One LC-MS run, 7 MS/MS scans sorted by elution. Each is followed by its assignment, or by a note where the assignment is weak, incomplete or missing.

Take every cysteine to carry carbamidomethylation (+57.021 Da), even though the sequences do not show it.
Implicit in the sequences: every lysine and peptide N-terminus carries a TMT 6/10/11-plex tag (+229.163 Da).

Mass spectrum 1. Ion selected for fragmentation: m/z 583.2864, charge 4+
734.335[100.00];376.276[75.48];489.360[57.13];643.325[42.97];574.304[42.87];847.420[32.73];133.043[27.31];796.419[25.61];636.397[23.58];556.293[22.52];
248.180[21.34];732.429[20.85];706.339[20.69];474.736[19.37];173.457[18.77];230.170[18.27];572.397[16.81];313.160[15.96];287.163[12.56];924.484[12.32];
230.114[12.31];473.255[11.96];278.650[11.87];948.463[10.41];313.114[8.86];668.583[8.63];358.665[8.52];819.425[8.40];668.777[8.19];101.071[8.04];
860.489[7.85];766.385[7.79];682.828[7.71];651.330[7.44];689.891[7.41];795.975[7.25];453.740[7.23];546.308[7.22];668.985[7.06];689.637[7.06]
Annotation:
y1 +K 376.276
y2 +L 489.360
y3 +M[+15.9949] 636.397
y4 +C 796.419
y5 +Q 924.484
b3 +GEG 473.255
b4 +T 574.304
b5 +C 734.335
b6 +I 847.420
b7 +T 948.463
y3-CH4SO 572.397
y4-CH4SO 732.429
y5-CH4SO 860.489
y9-H2O++ 682.828
b4-H2O 556.293
a4 546.308
a5 706.339
a6 819.425
internal TQ 230.114
imm. Q 101.071
imm. C(cam) 133.043
whole tag 230.170
Top candidate: GEGTCITQN[+0.9840]SQQCM[+15.9949]LK
Confidence: uncertain, 60%
Close rivals: GEGTCITQ[+0.9840]NSQQCM[+15.9949]LK (outside chance, 15%); GEGTCITQNSQ[+0.9840]QCM[+15.9949]LK (outside chance, 10%)
Protein match: Acrosomal protein SP-10 (ACRV1, P26436)
Protein's organism: Homo sapiens

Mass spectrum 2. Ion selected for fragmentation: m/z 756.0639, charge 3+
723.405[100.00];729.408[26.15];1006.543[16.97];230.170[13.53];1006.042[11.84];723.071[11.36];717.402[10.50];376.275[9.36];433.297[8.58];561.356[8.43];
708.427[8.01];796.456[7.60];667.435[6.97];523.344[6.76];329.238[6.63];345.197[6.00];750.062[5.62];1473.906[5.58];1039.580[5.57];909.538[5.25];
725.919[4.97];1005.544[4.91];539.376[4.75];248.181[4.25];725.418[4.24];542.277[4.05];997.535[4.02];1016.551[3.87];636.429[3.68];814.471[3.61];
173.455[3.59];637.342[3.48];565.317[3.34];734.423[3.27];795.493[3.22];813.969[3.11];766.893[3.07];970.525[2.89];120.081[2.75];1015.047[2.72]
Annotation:
y1 +K 376.275
y2 +F 523.344
y3 +L 636.429
y4 +C 796.456
y7 +GSV 1039.580
y10++ +KTE 813.969
b1 +D 345.197
b3-H3PO4 542.277
b6-H3PO4++ 565.317
b8-H3PO4++ 637.342
b10-H3PO4++ 766.893
precursor-H3PO4+++ 723.405
precursor-H2O+++ 750.062
imm. F 120.081
whole tag 230.170
y10++ iso1 814.471
Top candidate: DQS[+79.9663]KTEGSVCLFK
Confidence: probable, 95%
Mods: phosphorylation on S3
Calculated monoisotopic mass: 2265.1685 Da
Error: +0.6 ppm
Intensity explained: 51%
Protein match: A-kinase anchor protein 4 (AKAP4, Q5JQC9)
Protein's organism: Homo sapiens

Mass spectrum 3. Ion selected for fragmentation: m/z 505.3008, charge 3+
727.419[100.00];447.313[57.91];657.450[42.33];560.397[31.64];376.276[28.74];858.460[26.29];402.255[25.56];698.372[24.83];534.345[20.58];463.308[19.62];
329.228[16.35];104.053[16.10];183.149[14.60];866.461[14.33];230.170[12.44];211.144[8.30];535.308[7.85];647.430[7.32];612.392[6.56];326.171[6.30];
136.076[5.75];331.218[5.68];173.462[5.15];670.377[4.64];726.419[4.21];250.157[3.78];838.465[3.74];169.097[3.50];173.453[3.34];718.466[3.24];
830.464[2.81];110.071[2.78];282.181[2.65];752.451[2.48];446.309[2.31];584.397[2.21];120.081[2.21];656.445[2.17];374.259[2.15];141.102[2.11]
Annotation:
y1 +K 376.276
y2 +S 463.308
y3 +A 534.345
y4 +L 647.430
y5 +A 718.466
b3 +FGT 535.308
b4 +Y 698.372
b6 +PA 866.461
a4 670.377
a6 838.465
internal PAL 282.181
imm. F 120.081
imm. Y 136.076
whole tag 230.170
Top candidate: FGTYPALASK as its M+1 isotope
Confidence: secure, 99%
Mods: only the fixed ones
Calculated monoisotopic mass: 1511.8754 Da
Intensity explained: 28%
Protein match: Long-chain-fatty-acid--CoA ligase ACSBG2 (ACSBG2, Q5FVE4)
Protein's organism: Homo sapiens

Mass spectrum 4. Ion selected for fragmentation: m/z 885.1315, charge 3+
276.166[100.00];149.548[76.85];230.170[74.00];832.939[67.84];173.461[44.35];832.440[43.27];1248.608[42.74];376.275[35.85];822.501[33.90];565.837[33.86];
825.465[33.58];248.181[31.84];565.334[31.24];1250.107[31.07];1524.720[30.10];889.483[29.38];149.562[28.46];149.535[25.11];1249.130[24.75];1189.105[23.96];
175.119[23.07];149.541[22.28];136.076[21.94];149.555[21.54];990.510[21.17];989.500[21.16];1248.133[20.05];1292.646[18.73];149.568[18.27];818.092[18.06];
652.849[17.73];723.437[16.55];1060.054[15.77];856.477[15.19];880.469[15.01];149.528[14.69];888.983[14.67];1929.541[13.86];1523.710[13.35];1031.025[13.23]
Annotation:
y1 +R 175.119
y2 +T 276.166
y8 989.500
y14 1523.710
b6++ 565.334
b12++ 832.440
b13++ +I 888.983
b18++ 1189.105
b13-NH3++ 880.469
whole tag 230.170
b6++ iso1 565.837
b12++ iso1 832.939
b13++ iso1 889.483
y8 iso1 990.510
y14 iso1 1524.720
Top candidate: GLQKEDGSFAGDIWGEIDTR as its M+1 isotope
Confidence: favoured, 75%

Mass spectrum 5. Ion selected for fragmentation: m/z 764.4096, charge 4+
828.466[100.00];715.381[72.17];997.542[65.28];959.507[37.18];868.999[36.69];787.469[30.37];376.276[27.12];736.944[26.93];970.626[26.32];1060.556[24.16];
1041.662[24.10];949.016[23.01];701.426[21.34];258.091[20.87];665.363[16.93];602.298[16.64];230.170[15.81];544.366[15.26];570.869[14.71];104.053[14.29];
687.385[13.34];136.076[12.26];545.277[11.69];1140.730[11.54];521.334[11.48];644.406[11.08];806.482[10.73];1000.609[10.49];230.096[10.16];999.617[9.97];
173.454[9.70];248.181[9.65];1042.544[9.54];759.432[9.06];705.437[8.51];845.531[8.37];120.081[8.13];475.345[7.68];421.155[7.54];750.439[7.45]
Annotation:
y6 970.626
y7 +A 1041.662
y7++ 521.334
y8 +V 1140.730
y8++ 570.869
y9++ +F 644.406
y10++ +N 701.426
y11++ +A 736.944
y12++ +T 787.469
y13++ +Y 868.999
y14++ +C 949.016
y15++ +P 997.542
y15+++ 665.363
b3 +AEN[+0.9840] 545.277
b4 +G 602.298
b5 +L 715.381
b6 +L 828.466
b7 +M 959.507
b8 +T 1060.556
b8-H2O 1042.544
a5 687.385
internal PC-CO 230.096
internal PC 258.091
internal PCY 421.155
imm. M 104.053
imm. F 120.081
imm. Y 136.076
whole tag 230.170
Top candidate: AEN[+0.9840]GLLMTPCYTANFVAPEVLKR as its M+1 isotope
Confidence: probable, 90%
Mods: deamidation on N3
Calculated monoisotopic mass: 3052.6131 Da
Intensity explained: 84%

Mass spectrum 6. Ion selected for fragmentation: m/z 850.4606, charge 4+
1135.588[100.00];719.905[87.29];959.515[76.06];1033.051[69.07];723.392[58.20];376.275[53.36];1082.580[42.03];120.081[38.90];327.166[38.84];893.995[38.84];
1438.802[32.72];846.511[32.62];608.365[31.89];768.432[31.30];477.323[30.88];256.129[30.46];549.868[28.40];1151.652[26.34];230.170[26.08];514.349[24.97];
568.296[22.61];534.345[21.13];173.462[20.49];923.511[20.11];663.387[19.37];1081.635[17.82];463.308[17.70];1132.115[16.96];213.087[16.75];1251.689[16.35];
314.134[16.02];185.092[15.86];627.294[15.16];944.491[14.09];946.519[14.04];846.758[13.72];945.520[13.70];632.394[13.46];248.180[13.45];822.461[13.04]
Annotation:
y1 +K 376.275
y2 +T 477.323
y3 +M 608.365
y4 +D 723.392
y5 +V 822.461
y6 +T 923.511
y8 +PD 1135.588
y8++ 568.296
b8 1438.802
b8++ 719.905
b9++ +P 768.432
b12++ +PPG 893.995
b13++ +M 959.515
b14++ +F 1033.051
b15++ +V 1082.580
b16++ +V 1132.115
internal PD-CO 185.092
internal PD 213.087
internal PDT 314.134
internal PPPGMF 627.294
imm. F 120.081
whole tag 230.170
Top candidate: DIMSIYKEPPPGMFVVPDTVDMTK as its M+1 isotope
Confidence: secure, 99%
Mods: only the fixed ones
Calculated monoisotopic mass: 3396.7992 Da
Intensity explained: 69%
Protein match: Ubiquitin-conjugating enzyme E2 Z (UBE2Z, Q9H832)
Protein's organism: Homo sapiens

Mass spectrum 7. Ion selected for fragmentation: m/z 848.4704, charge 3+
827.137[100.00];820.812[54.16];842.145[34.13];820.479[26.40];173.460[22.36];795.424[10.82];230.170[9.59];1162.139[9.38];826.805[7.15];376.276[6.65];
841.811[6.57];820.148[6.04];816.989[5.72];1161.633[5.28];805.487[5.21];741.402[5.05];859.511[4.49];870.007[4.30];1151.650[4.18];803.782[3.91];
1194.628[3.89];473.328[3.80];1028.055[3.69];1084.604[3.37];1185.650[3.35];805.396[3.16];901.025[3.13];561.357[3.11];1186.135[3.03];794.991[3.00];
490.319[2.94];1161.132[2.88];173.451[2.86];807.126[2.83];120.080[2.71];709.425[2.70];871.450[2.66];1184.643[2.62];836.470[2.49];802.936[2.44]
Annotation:
y1 +K 376.276
y2 +N 490.319
y3 +A 561.357
y12++ 805.487
y13++ +E 870.007
b5 805.396
b5-CH4SO 741.402
precursor-CH4SO+++ 827.137
imm. F 120.080
whole tag 230.170
Top candidate: M[+15.9949]LAEDELRDAVLLVFANK and a sodium ion in place of a proton (+21.982 Da), position not fixed by the fragments
Confidence: uncertain, 40%

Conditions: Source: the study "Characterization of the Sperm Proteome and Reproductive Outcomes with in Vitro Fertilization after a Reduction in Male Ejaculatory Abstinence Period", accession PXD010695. Sample: Homo sapiens. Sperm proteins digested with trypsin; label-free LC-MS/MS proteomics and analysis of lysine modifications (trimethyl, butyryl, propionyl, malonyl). Recorded for this sample: material: sperm from semen; clinical group: normal. Protease: trypsin. Acquisition details: instrument Orbitrap Fusion, fragmentation HCD.